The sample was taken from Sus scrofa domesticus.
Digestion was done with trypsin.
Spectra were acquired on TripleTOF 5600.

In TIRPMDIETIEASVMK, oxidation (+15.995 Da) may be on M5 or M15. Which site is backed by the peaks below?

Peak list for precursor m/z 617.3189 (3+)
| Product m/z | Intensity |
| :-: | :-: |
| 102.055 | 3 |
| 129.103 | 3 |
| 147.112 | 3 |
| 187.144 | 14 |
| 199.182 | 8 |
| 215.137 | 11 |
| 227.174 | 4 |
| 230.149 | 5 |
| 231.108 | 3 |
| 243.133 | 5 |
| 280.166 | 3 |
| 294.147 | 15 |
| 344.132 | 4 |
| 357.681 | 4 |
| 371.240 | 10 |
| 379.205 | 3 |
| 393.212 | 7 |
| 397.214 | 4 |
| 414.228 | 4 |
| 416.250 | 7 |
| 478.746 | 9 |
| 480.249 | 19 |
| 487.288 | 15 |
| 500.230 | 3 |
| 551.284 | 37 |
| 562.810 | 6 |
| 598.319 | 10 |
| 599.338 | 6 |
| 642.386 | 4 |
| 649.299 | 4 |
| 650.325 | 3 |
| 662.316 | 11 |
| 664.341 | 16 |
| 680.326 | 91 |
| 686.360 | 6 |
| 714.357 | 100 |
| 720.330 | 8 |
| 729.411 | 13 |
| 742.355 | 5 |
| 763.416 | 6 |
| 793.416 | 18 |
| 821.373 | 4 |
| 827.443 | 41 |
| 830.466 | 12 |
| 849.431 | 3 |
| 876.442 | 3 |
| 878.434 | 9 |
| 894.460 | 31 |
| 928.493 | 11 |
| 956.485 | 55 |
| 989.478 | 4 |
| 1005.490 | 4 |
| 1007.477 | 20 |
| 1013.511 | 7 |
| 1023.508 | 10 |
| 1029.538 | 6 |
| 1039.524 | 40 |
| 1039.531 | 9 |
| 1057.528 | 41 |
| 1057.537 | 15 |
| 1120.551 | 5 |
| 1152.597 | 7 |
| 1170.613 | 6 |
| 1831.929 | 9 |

Placement on M15 fits y6 at 680.326, b6 at 714.357 and b8 at 956.485; placement on M5 does not. The peptide is TIRPMDIETIEASVM[Oxidation]K; the site is M15.

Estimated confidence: 0.99
Fragment matches: {"y1": 147.112, "y2": 294.147, "y3": 393.212, "y4": 480.249, "y5": 551.284, "y6": 680.326, "y7": 793.416, "y7^2+": 397.214, "y8": 894.460, "y9": 1023.508, "b2": 215.137, "b3": 371.240, "b5": 599.338, "b6": 714.357, "b6^2+": 357.681, "b7": 827.443, "b7^2+": 414.228, "b8": 956.485, "b8^2+": 478.746, "b9": 1057.537, "b10": 1170.613, "b11^2+": 650.325, "y1-H2O": 129.103, "y2-CH4SO": 230.149, "y4-CH4SO": 416.250, "y5-CH4SO": 487.288, "y6-H2O": 662.316, "y7-CH4SO": 729.411, "y8-CH4SO": 830.466, "y8-H2O": 876.442, "y9-H2O": 1005.490, "b9-H2O": 1039.524, "b10-H2O": 1152.597, "a2": 187.144, "a6": 686.360, "a8": 928.493, "a9": 1029.538, "internal-IE": 243.133, "internal-RPMD": 500.230, "imm E": 102.055}